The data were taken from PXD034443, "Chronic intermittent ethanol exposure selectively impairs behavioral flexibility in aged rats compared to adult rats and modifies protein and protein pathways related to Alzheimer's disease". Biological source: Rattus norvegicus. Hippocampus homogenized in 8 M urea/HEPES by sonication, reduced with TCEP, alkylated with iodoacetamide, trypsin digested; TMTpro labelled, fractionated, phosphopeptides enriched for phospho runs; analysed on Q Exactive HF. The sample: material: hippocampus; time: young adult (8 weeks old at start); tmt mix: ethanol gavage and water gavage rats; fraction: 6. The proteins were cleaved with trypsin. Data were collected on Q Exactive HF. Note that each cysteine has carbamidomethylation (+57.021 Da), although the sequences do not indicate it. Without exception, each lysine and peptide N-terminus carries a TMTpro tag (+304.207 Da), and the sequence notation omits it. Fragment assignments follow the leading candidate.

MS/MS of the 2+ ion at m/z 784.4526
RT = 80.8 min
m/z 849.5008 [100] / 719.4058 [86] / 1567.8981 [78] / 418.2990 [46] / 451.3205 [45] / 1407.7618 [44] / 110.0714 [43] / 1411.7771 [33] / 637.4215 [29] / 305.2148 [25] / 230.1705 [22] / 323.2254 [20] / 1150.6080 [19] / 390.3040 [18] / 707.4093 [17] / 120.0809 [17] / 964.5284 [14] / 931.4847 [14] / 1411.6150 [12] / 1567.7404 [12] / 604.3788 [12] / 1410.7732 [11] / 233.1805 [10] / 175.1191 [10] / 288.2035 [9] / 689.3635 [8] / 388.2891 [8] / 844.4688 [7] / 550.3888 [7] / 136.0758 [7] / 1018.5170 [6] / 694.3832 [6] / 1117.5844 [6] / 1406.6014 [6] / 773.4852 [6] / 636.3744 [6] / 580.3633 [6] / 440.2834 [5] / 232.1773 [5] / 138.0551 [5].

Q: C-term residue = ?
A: Lysine (K)

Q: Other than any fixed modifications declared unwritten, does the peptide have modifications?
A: No modifications to list.

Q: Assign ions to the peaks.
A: cleaved tag (305.21); a1 (390.30); b1 (418.30); y1 (451.32); y2 (550.39); b2 (604.38); y3 (637.42); b3 (719.41); y5 (849.50); b5 (931.48); y6 (964.53); b6 (1018.52); b7 (1117.58); y7 (1150.61); precursor (1567.90)

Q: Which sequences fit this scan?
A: IWDPDSVK, almost certain

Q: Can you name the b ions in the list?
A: b1, b2, b3, b5, b6 and b7.

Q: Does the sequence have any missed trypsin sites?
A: The peptide contains none.

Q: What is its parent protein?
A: Dihydropyrimidinase-related protein 2 (Dpysl2, P47942), residues 411 to 418.

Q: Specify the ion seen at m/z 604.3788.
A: At m/z 604.3788: b2, corresponding to the first 2 residues (IW), charge 1+.